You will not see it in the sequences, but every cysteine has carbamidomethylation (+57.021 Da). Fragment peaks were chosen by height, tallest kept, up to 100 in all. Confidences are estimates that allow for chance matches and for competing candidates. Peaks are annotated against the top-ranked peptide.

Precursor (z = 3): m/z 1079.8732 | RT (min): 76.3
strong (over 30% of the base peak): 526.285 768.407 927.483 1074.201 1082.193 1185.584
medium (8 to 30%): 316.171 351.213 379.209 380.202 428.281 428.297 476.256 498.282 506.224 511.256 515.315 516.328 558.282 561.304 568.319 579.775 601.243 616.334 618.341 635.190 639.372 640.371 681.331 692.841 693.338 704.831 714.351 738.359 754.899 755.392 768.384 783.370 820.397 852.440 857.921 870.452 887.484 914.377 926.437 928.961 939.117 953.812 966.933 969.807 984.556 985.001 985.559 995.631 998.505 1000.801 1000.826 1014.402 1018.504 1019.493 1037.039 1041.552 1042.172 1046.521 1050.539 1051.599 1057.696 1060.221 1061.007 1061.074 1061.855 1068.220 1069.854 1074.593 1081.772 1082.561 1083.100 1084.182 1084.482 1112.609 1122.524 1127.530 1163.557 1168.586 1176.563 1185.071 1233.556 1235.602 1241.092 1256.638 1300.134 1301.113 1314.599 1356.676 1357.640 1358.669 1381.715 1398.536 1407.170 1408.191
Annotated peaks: 428.281 y4 | 515.315 y5 +S | 984.556 y9 | 561.304 y10++ +H | 618.341 y11++ +N | 754.899 y13++ +LC | 927.483 y16++ +PTF | 1185.071 y20++ | 1235.602 y21++ +T | 1300.134 y22++ +E | 1356.676 y23++ +L | 1018.504 y26+++ +GHF | 379.209 b4 | 526.285 b5 +F | 639.372 b6 +L | 768.407 b7 +E | 692.841 b12++ | 1127.530 b19++ | 1176.563 y20-NH3++ | 783.370 b14-NH3++ | 351.213 a4 | 498.282 a5 | 1074.201 p-NH3+++ | 985.559 y9 M+1
Peptide candidates: {"LAGHFLETQCLNPTFLCNHPQLMSPLAK": "90%"}
Modifications: only the fixed ones; Explained intensity: 31%; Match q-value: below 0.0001

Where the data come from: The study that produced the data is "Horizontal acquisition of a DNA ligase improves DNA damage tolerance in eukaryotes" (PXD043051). The analysed material came from Adineta vaga. The sample: material: whole animal soluble protein extract. Digestion was done with trypsin. The data come from timsTOF Pro.